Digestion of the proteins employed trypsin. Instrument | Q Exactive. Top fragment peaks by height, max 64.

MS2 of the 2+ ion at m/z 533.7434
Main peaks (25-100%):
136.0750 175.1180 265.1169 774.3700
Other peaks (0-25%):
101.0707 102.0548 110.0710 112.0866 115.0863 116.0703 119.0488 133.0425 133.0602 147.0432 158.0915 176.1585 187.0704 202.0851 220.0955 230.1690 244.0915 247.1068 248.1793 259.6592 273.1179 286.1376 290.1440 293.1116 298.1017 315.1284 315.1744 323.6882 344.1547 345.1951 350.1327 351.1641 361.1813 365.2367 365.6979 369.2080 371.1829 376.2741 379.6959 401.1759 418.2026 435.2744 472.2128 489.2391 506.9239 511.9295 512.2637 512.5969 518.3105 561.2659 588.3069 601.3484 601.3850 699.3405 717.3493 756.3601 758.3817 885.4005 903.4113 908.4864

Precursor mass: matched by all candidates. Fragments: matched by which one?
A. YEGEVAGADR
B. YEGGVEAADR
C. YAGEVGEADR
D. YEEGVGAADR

YEGEVAGADR, listed as A. Matching b and y ions: 11 for A, 9 for B, 4 for C and 8 for D.

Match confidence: very strong
Fragment assignments:
102.0548 → immonium E
112.0866 → immonium R-NH3
136.0750 → immonium Y
158.0915 → y1-NH3
175.1180 → y1
187.0704 → int. EG
244.0915 → int. GAD
265.1169 → a2
273.1179 → y2-NH3
286.1376 → int. GEV
290.1440 → y2
293.1116 → b2
315.1284 → int. AGAD
344.1547 → y3-NH3
350.1327 → b3
361.1813 → y3
401.1759 → y4-NH3
418.2026 → y4
472.2128 → y5-NH3
489.2391 → y5
588.3069 → y6
699.3405 → y7-H2O
717.3493 → y7
756.3601 → y8-H2O
774.3700 → y8
885.4005 → y9-H2O
903.4113 → y9